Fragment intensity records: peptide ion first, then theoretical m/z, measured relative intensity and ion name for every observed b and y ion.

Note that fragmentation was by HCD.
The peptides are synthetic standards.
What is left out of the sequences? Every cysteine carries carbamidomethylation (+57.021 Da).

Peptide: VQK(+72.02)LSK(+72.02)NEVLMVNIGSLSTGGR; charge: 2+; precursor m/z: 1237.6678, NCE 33
- (175.119, 16) [y1]
- (228.134, 16) [b2]
- (289.162, 10) [y3]
- (390.210, 20) [y4]
- (428.250, 100) [b3]
- (477.242, 28) [y5]
- (541.334, 17) [b4]
- (590.326, 9) [y6]
- (677.358, 17) [y7]
- (734.379, 77) [y8]
- (847.463, 27) [y9]
- (961.506, 96) [y10]
- (1060.575, 57) [y11]
- (1191.615, 90) [y12]
- (1304.699, 97) [y13]
- (1403.767, 41) [y14]
- (1532.810, 29) [y15]
- (1646.853, 48) [y16]
- (1846.969, 13) [y17]
- (1934.001, 34) [y18]

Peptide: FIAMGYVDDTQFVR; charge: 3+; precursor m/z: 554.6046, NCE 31
- (175.119, 100) [y1]
- (211.132, 11) [y3++]
- (261.160, 52) [b2]
- (274.187, 50) [y2]
- (275.161, 18) [y4++]
- (325.685, 6) [y5++]
- (421.256, 83) [y3]
- (490.246, 6) [y8++]
- (549.314, 63) [y4]
- (650.362, 56) [y5]
- (765.389, 44) [y6]
- (782.391, 1) [b7]
- (880.416, 84) [y7]
- (979.484, 19) [y8]
- (1142.548, 1) [y9]
- (1199.569, 7) [y10]

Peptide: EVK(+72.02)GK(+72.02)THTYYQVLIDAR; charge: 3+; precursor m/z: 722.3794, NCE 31
- (175.119, 50) [y1]
- (181.095, 13) [y3++]
- (229.118, 36) [b2]
- (237.637, 3) [y4++]
- (246.156, 100) [y2]
- (361.183, 16) [y3]
- (394.213, 8) [b6++]
- (429.234, 7) [b3]
- (474.267, 28) [y4]
- (486.256, 15) [b4]
- (513.267, 4) [b8++]
- (587.351, 56) [y5]
- (594.798, 6) [b9++]
- (686.420, 51) [y6]
- (689.859, 5) [y11++]
- (740.383, 14) [y12++]
- (789.894, 5) [b12++]
- (814.478, 20) [y7]
- (868.952, 28) [y14++]
- (924.479, 5) [b7]
- (960.491, 7) [b15++]
- (969.010, 39) [y15++]
- (977.541, 24) [y8]
- (1018.544, 3) [y16++]
- (1140.605, 9) [y9]
- (1188.589, 3) [b9]
- (1241.652, 6) [y10]
- (1351.653, 3) [b10]
- (1378.711, 1) [y11]
- (1479.759, 4) [y12]
- (1691.864, 1) [b13]

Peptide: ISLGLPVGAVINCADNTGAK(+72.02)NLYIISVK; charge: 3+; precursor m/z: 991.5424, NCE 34
- (147.113, 39) [y1]
- (201.123, 37) [b2]
- (246.181, 20) [y2]
- (314.207, 9) [b3]
- (333.213, 100) [y3]
- (371.229, 98) [b4]
- (446.297, 77) [y4]
- (484.313, 21) [b5]
- (559.381, 52) [y5]
- (575.348, 3) [y9++]
- (581.366, 3) [b6]
- (680.434, 5) [b7]
- (722.445, 48) [y6]
- (737.456, 4) [b8]
- (808.493, 9) [b9]
- (835.529, 24) [y7]
- (907.561, 16) [b10]
- (949.572, 55) [y8]
- (1020.645, 3) [b11]
- (1134.688, 2) [b12]
- (1149.688, 36) [y9]
- (1220.725, 16) [y10]
- (1277.746, 58) [y11]
- (1378.794, 16) [y12]
- (1492.837, 12) [y13]
- (1607.864, 11) [y14]
- (1678.901, 5) [y15]

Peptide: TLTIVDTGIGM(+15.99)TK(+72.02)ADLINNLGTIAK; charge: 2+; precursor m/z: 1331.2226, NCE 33
- (147.113, 14) [y1]
- (215.139, 100) [b2]
- (218.150, 32) [y2]
- (316.187, 87) [b3]
- (331.234, 20) [y3]
- (429.271, 38) [b4]
- (432.282, 18) [y4]
- (489.303, 67) [y5]
- (528.339, 21) [b5]
- (602.387, 28) [y6]
- (643.366, 11) [b6]
- (710.374, 1) [b13++]
- (716.430, 34) [y7]
- (744.414, 7) [b7]
- (801.435, 18) [b8]
- (830.473, 92) [y8]
- (914.519, 8) [b9]
- (943.557, 39) [y9]
- (959.519, 1) [y18++]
- (971.541, 4) [b10]
- (1056.641, 38) [y10]
- (1118.576, 2) [b11]
- (1171.668, 44) [y11]
- (1173.633, 6) [y22++]
- (1242.705, 54) [y12]
- (1442.821, 22) [y13]
- (1543.869, 27) [y14]
- (1690.904, 6) [y15]
- (1747.926, 25) [y16]
- (1861.010, 4) [y17]
- (1918.031, 7) [y18]